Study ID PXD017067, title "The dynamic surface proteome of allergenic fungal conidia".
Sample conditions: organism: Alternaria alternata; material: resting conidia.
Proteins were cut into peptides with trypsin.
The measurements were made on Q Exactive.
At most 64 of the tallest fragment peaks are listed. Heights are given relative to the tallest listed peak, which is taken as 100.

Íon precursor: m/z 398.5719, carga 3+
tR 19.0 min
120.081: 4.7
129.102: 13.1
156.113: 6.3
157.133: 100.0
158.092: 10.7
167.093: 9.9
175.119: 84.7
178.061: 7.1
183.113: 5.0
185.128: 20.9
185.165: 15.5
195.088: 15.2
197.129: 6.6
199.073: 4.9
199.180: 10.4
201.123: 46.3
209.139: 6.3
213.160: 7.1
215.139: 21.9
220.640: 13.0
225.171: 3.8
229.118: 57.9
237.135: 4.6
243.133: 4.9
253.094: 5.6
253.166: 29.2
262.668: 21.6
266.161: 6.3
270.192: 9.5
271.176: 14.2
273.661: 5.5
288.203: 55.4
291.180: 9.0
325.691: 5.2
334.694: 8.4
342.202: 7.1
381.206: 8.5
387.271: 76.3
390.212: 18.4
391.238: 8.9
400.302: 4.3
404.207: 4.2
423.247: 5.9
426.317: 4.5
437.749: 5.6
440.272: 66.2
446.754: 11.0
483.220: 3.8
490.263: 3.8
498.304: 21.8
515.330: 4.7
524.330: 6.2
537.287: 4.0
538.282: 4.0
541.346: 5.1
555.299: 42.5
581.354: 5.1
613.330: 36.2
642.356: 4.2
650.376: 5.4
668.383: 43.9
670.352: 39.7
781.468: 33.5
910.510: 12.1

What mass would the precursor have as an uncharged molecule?
It comes to 1192.694 Da, via (m/z − 1.00728) × 3.

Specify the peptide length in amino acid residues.
10 residues.

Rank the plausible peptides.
{"AIVEIIDHKR": "99%"}

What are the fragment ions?
157.133 a2+ | 158.092 y1-NH3+ | 175.119 y1+ | 185.128 b2+ | 185.165 internal-IV-CO | 201.123 internal-VE-CO | 213.160 internal-IV | 215.139 internal-EI-CO | 220.640 y3++ | 229.118 internal-VE | 243.133 internal-EI | 253.094 internal-DH | 266.161 internal-HK | 325.691 y5-H2O++ | 334.694 y5++ | 342.202 internal-IVE | 391.238 y6++ | 423.247 y3-NH3+ | 440.272 y3+ | 446.754 y7-H2O++ | 537.287 y4-H2O+ | 555.299 y4+ | 650.376 y5-H2O+ | 668.383 y5+ | 781.468 y6+ | 910.510 y7+

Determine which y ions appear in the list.
y1, y3, y4, y5, y6 and y7.